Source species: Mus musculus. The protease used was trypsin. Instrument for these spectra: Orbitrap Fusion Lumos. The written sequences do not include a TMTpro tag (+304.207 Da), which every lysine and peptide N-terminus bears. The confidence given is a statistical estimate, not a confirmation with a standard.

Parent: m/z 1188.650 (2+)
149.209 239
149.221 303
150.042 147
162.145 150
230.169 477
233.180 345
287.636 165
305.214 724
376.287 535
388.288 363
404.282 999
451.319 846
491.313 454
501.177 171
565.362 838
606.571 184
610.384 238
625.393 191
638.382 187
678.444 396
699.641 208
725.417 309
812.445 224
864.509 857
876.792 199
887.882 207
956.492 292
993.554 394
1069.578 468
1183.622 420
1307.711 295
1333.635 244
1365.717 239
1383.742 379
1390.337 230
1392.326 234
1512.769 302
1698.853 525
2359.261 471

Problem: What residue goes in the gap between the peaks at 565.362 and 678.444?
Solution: The gap amounts to 113.082; the matching residue is leucine or isoleucine (L/I) at residue mass 113.084.

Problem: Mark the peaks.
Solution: 451.319 y1, 565.362 y2, 678.444 y3, 864.509 y5, 993.554 y6, 1307.711 y9, 404.282 b1, 491.313 b2, 638.382 b3, 725.417 b4, 812.445 b5, 956.492 b7, 1069.578 b8, 1183.622 b9, 1383.742 b11, 1512.769 b12, 1698.853 b14, 376.287 a1, 610.384 a3, 305.214 cleaved tag

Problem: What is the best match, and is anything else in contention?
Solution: VSFSSSGLNSLEGEINK
Est. probability: 99%
Next best: -